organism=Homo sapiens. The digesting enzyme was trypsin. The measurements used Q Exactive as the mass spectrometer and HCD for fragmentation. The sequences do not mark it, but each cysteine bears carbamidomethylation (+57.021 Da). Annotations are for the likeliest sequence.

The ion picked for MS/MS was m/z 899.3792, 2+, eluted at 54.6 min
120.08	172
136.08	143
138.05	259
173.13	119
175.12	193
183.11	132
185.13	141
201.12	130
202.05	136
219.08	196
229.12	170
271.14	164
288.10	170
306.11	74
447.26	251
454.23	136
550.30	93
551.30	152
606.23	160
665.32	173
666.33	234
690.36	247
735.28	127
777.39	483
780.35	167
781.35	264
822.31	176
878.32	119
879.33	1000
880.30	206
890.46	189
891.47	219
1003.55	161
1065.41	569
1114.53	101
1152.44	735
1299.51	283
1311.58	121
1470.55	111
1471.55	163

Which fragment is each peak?
y1 +R(+10.01) = 185.13, y4 +CCT = 606.23, y5 +E = 735.28, y6 +S = 822.31, y7 +G = 879.33, y8 +W = 1065.41, y9 +S = 1152.44, y10 +F = 1299.51, b2 +LD = 229.12, a2 = 201.12, VGN internal = 271.14, immonium F = 120.08

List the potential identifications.
LDVGNFSWGSECCTR(+10.01) (99%)

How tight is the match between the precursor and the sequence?
The mass error is -2.6 ppm, as the calculated m/z is 899.3816.